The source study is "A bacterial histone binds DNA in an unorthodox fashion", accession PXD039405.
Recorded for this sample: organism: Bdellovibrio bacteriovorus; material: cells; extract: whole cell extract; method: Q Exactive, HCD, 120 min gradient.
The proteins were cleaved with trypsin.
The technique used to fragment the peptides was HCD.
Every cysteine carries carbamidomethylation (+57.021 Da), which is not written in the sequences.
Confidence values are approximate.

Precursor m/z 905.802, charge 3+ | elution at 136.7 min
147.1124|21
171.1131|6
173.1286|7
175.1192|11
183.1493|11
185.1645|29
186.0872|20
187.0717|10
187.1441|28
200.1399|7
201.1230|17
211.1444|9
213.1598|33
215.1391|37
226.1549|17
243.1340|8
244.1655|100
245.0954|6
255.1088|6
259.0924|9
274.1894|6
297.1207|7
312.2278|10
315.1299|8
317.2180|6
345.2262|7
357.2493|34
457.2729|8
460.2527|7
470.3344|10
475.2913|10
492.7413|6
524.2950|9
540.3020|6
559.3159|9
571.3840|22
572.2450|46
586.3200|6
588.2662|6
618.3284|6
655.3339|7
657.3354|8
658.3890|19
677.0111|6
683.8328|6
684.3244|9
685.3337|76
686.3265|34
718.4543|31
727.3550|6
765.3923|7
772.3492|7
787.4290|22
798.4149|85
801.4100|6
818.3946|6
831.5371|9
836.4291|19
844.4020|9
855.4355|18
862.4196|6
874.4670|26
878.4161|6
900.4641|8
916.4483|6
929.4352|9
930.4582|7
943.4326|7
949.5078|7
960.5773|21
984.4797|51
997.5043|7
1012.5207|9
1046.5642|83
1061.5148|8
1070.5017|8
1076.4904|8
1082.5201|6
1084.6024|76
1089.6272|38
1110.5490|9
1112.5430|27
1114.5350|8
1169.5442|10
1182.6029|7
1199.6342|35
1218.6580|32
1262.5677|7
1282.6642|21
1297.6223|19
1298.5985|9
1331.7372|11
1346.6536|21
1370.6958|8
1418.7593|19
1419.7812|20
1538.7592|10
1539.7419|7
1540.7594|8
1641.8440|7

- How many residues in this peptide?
  Its length is 24 residues.

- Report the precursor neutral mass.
  Taking the proton mass 1.00728 off the m/z and then multiplying by 3 gives 2714.384 Da.

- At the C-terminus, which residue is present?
  The residue is lysine (K).

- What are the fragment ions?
  y1 = 147.1124; int IG = 171.1131; int SL-CO = 173.1286; int LP-CO = 183.1493; int QG = 186.0872; int GE = 187.0717; int SL = 201.1230; int LP = 211.1444; y2-H2O = 226.1549; int EL = 243.1340; y2 = 244.1655; int EE = 259.0924; int GEQ-H2O = 297.1207; int GEQ = 315.1299; y3 = 357.2493; y4 = 470.3344; int LFTI = 475.2913; b9++ = 492.7413; y5 = 571.3840; b5 = 572.2450; a6 = 657.3354; b13-H2O++ = 683.8328; b13-NH3++ = 684.3244; b6 = 685.3337; y6 = 718.4543; b7 = 798.4149; y7 = 831.5371; b8 = 855.4355; b16++ = 878.4161; y8 = 960.5773; b9 = 984.4797; y9 = 1089.6272; b10 = 1112.5430; b20-H2O++ = 1114.5350; b11 = 1169.5442; y10 = 1218.6580; b12 = 1297.6223; y11 = 1331.7372; y12 = 1418.7593

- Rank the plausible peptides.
  SAFHELIGEQGQSLEEELFTILPK
ID confidence: 99%
Likely interfering peptide: TIEITSSQVNDALM[+15.9949]DPLSEVVDAVR (3+, m/z 906.79): y1 = 175.1192; b2 = 215.1391; y2 = 274.1894; y3 = 345.2262; y4 = 460.2527; y5 = 559.3159; y6 = 658.3890; y7 = 787.4290; y8 = 874.4670; y10 = 1084.6024; y11 = 1199.6342